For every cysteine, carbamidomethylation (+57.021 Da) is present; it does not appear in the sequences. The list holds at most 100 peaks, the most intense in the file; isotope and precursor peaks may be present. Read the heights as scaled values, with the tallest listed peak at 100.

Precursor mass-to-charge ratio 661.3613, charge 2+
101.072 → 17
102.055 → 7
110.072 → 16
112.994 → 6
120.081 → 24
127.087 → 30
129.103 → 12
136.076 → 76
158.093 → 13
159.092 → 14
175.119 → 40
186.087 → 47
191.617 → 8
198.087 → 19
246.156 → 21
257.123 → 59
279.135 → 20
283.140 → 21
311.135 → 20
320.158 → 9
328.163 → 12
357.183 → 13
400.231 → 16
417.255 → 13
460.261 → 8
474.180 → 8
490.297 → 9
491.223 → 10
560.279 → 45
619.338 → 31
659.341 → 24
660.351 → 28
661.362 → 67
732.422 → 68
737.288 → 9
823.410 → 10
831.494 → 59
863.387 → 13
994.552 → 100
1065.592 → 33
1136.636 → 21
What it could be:
1) ANAAYVLETLTR (0.99)
Chemical formula: C58H96N16O19 | Monoisotopic mass: 1320.7038 Da | Error: +3.2 ppm | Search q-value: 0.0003 | Protein: 4-hydroxythreonine-4-phosphate dehydrogenase (pdxA, Q9I5U4) | Protein's organism: Pseudomonas aeruginosa | Residues the ladder does not order: A1-N2, T9-T11
Fragment ions: imm. E (102.055), imm. Y (136.076), a2 (158.093), y1 (175.119), b2 (186.087), b3 (257.123), b4-NH3 (311.135), b4 (328.163), y4 (490.297), b5 (491.223), y5 (619.338), prec^2+ (661.362), y6 (732.422), y7 (831.494), y8 (994.552), y9 (1065.592), y10 (1136.636)

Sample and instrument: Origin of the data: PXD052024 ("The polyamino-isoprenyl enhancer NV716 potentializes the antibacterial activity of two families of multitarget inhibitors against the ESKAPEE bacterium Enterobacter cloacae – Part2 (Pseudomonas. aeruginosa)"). Sample species: Pseudomonas aeruginosa BWHPSA046. Sample conditions: strain: PAO1; material: total cell lysate; extract: streptavidin enrichment of desthiobiotin-clicked proteins. Proteins were subjected to digestion with trypsin. Acquired on Q Exactive Plus. The software merged each recognised isotope cluster into one peak at charge 1.